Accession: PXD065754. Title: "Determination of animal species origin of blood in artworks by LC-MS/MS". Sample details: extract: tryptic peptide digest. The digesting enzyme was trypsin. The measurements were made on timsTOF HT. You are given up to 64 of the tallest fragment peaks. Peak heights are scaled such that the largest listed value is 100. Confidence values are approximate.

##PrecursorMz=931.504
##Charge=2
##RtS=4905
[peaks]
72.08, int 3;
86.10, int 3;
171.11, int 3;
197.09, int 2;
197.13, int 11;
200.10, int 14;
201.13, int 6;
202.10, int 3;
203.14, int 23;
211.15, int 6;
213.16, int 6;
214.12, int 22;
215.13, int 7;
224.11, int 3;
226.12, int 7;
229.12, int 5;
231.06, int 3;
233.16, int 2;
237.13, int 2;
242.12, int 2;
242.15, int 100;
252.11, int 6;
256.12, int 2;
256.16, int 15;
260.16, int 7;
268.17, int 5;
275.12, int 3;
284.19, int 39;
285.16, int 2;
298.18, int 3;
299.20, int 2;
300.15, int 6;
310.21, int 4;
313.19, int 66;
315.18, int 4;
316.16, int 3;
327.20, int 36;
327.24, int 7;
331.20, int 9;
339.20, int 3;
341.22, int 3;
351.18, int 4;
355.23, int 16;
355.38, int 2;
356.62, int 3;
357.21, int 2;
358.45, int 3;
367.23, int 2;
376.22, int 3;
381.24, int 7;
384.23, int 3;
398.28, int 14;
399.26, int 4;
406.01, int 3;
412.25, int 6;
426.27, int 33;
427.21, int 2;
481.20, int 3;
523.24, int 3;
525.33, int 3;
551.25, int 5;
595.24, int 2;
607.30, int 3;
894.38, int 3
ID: VAAALVEAVNHIDDIAGAL - 60%
Precursor neutral mass: 1860.993 Da
Explained peaks:
| m/z | ion |
|---|---|
| 242.15 | b3 |
| 313.19 | b4 |
| 327.20 | int. AAAL |
| 426.27 | b5 |
| 203.14 | y2 |
| 214.12 | int. VN |
| 355.23 | int. AALV |
| 256.16 | int. AAL |
| 398.28 | a5 |
| 200.10 | int. AGA |
| 331.20 | y4 |
| 260.16 | y3 |
| 252.11 | int. NH |
| 300.15 | int. VEA |
| 213.16 | int. LV |
| 229.12 | int. VE |
| 72.08 | imm V |
| 86.10 | imm L/I |
| 231.06 | int. DD |
| 481.20 | int. HIDD |
| 525.33 | b6 |
| 224.11 | int. NH-28 |
| 171.11 | b2 |